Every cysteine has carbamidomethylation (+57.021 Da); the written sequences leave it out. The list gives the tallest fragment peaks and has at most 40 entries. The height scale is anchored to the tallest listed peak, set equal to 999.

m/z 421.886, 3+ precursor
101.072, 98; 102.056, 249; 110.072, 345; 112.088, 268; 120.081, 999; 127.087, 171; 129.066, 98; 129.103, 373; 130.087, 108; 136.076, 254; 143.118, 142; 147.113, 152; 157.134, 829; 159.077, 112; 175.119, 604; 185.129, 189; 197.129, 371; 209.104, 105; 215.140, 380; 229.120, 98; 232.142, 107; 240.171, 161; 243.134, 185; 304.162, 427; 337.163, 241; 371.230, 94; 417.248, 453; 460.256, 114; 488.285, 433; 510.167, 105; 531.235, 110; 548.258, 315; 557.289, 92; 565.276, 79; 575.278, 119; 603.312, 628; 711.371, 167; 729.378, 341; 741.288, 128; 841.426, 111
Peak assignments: 102.056 is E immonium, 110.072 is H immonium, 112.088 is R-NH3 immonium, 175.119 is y1, 304.162 is y2, 337.163 is int. HAGA, 417.248 is y3, 488.285 is y4, 531.235 is b6-NH3, 548.258 is b6, 603.312 is y5
Call: NPHAGALDAIER
Posterior probability: 99%
Theoretical neutral mass: 1262.6367 Da | Share of listed intensity explained: 39% | Observed mass: 1262.636 Da

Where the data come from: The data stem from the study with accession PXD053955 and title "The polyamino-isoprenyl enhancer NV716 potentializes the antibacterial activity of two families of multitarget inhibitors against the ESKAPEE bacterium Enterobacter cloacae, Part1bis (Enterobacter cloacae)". Sampled organism(s): Enterobacter cloacae. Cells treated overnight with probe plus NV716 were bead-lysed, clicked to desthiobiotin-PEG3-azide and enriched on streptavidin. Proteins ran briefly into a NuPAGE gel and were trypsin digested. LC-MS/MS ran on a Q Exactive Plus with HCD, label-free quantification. The sample: strain: ATCC 23355; material: cell lysate; extract: streptavidin enrichment of click-labelled proteins. Peptides were produced with trypsin as the protease. Instrument used: Q Exactive Plus. Processing: isotope clusters collapsed and converted to charge 1; other peaks left as measured.